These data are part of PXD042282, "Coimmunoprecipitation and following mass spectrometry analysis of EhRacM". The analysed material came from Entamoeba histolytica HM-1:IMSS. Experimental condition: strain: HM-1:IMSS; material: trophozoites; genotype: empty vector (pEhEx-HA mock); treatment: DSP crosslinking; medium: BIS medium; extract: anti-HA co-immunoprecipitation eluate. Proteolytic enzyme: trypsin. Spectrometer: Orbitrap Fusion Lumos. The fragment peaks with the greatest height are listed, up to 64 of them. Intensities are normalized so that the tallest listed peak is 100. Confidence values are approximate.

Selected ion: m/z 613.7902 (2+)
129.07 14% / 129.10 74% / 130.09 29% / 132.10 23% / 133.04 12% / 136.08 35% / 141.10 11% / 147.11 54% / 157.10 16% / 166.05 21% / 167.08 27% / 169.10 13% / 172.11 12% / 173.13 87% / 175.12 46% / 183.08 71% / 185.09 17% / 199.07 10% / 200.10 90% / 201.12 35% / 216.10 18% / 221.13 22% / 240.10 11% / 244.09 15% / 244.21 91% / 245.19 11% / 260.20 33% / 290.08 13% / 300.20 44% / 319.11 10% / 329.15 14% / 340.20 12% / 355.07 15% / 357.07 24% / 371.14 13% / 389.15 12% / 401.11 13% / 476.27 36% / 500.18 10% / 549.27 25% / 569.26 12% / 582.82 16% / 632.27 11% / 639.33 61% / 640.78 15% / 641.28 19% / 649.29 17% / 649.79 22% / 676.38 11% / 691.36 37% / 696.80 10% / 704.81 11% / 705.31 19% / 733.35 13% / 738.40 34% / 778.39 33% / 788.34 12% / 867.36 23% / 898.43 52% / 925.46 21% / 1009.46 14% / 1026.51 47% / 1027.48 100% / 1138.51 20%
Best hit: AQEC(cam)VYSEIK
Estimated probability: 0.99
Mods: carbamidomethylation on C4 | Molecular formula: C52H83N13O19S | Cleavages seen: 7 of 9 | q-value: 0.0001 | Protein match: GOLD domain-containing protein (EHI_038590, A0A8U0WP28) | Organism: Entamoeba histolytica | Neutral mass: 1225.566 Da | Order taken from the database: A1-Q2, S7-E8
Fragment annotation: 129.10: y1-H2O | 130.09: y1-NH3 | 133.04: Imm-C(cam) | 136.08: Imm-Y | 147.11: y1 | 172.11: a2 | 183.08: b2-NH3 | 200.10: b2 | 260.20: y2 | 329.15: b3 | 371.14: int EC(cam)V-H2O | 389.15: int EC(cam)V | 476.27: y4 | 569.26: y9-H2O²⁺ | 639.33: y5 | 738.40: y6 | 898.43: y7 | 1009.46: y8-H2O | 1027.48: y8 | 1138.51: y9-NH3
Apparently also in the isolation window: TVTFSPSSSSVK (2+, m/z 613.82): 201.12: b2 | 691.36: y7 | 778.39: y8 | 925.46: y9 | 1026.51: y10